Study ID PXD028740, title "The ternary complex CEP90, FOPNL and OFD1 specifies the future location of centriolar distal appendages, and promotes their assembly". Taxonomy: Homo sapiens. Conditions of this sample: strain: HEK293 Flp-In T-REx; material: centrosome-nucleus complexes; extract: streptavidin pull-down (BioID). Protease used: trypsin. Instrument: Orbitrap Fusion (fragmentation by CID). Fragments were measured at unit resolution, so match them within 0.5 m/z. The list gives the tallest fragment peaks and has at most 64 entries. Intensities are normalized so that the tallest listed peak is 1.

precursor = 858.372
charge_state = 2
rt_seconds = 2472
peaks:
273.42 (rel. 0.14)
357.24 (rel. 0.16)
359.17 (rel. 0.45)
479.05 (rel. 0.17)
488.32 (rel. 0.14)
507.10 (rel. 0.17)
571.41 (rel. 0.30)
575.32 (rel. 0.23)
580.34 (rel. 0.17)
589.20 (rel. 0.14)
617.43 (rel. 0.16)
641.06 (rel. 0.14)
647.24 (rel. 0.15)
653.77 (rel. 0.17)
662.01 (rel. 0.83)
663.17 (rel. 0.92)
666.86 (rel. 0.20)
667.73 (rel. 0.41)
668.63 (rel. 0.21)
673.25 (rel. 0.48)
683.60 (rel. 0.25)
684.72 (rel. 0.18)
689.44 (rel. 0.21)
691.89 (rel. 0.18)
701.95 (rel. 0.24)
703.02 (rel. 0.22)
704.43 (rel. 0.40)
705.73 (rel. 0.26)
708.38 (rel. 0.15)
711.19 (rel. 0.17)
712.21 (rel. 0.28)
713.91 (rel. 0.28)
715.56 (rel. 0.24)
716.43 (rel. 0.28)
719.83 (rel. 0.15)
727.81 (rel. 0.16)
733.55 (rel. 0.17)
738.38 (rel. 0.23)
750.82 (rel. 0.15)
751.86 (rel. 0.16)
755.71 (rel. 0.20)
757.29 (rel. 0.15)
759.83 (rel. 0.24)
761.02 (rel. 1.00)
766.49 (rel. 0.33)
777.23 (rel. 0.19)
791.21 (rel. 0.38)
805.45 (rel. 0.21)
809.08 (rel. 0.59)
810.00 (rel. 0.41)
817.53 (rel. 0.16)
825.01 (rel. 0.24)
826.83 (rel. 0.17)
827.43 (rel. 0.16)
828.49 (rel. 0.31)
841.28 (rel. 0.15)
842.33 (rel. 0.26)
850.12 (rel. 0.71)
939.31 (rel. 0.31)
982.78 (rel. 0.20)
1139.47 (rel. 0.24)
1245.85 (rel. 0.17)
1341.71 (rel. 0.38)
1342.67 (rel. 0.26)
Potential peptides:
  STSVSDSNFSSEEPSR	strong
Modifications: none; Formula: C68H106N20O32; Calculated monoisotopic mass: 1714.7282 Da; Explained intensity: 15%; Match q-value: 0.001; Organism: Homo sapiens; Measured neutral mass: 1714.729 Da; Peptide ends: one end was not made by the enzyme; Order not shown by the fragments: S1-V4, S5-D6, S7-F9, P14-R16
Matched peaks: {"357.24": "b4-H2O", "359.17": "y3", "488.32": "y4", "617.43": "y5", "704.43": "y6", "791.21": "y7", "1139.47": "y10", "1341.71": "y12", "1342.67": "y12 13C"}